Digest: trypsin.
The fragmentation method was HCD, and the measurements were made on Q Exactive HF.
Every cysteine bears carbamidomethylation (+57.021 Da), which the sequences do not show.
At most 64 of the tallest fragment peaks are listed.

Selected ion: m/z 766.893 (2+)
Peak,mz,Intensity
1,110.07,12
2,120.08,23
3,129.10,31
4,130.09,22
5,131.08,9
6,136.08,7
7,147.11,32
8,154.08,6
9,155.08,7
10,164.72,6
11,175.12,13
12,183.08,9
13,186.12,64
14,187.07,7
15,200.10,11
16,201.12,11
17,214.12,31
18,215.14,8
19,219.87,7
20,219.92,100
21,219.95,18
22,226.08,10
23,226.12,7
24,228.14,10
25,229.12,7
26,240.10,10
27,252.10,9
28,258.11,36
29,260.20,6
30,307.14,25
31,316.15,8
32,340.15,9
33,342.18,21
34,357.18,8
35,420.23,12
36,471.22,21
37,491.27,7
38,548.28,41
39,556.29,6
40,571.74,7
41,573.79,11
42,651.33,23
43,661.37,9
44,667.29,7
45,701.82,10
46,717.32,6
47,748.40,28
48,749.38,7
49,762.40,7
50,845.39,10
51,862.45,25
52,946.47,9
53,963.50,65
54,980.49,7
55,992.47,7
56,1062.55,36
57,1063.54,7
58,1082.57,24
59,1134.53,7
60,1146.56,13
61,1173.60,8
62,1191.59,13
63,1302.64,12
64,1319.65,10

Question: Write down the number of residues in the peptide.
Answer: A total of 14 residues.

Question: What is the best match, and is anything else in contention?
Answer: NVQQ(deam)VTNSIGALCK
ID confidence: 99%

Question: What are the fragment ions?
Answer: 129.10 y(1)-H2O; 130.09 y(1)-NH3; 147.11 y(1); 186.12 a(2); 201.12 int VT; 214.12 b(2); 228.14 int VQ; 229.12 int Q(deam)V; 258.11 int QQ(deam); 307.14 y(2); 342.18 b(3); 357.18 int VQQ(deam); 420.23 y(3); 471.22 b(4); 491.27 y(4); 548.28 y(5); 651.33 y(12)-H2O 2+; 661.37 y(6); 748.40 y(7); 862.45 y(8); 946.47 y(9)-NH3; 963.50 y(9); 1062.55 y(10); 1173.60 y(11)-H2O; 1191.59 y(11); 1302.64 y(12)-NH3; 1319.65 y(12)

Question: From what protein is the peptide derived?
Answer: Myosin heavy chain, muscle (Mhc, P05661), residues 415 to 428 (shared; other genes: 2).

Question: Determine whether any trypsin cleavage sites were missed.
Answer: Zero missed sites.